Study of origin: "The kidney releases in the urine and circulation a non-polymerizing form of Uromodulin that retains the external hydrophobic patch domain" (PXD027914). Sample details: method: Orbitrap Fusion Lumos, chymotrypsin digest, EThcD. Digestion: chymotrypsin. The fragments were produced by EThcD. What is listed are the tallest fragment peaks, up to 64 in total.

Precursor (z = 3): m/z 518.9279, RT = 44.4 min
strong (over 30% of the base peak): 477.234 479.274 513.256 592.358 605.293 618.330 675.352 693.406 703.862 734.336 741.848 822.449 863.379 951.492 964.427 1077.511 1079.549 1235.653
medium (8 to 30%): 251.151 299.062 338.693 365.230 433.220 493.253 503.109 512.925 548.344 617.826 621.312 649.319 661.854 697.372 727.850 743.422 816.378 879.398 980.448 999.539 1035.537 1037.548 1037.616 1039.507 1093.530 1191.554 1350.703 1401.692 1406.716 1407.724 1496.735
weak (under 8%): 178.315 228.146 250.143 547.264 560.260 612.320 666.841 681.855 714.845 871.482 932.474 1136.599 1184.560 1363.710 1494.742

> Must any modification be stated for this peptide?
No, there is none to report.

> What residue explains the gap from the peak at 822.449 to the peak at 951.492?
The gap equals 129.043 and corresponds to glutamate (E), which has a residue mass of 129.043.

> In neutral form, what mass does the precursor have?
Computed: 1553.762 Da. Method: (m/z − 1.00728) × 3.

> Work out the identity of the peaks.
b2 = 251.151 | b6 2+ = 338.693 | c3 = 365.230 | z4 = 477.234 | c4 = 479.274 | y4 = 493.253 | precursor-H2O 3+ = 512.925 | precursor-NH3 3+ = 513.256 | y9 2+ = 547.264 | c5 = 592.358 | z5 = 605.293 | c10 2+ = 618.330 | y5 = 621.312 | b11 2+ = 666.841 | c11 2+ = 675.352 | c6 = 693.406 | c12 2+ = 703.862 | z6 = 734.336 | c7 = 822.449 | z7 = 863.379 | y7 = 879.398 | c8 = 951.492 | z8 = 964.427 | y8 = 980.448 | z9 = 1077.511 | c9 = 1079.549 | y9 = 1093.530 | z10 = 1191.554 | c10 = 1235.653 | z12 = 1401.692 | c12 = 1406.716

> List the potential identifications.
HLPNLTEEQRNGF
Confidence: almost certain

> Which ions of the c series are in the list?
c3, c4, c5, c6, c7, c8, c9, c10, c11 and c12.

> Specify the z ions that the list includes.
z4, z5, z6, z7, z8, z9, z10 and z12.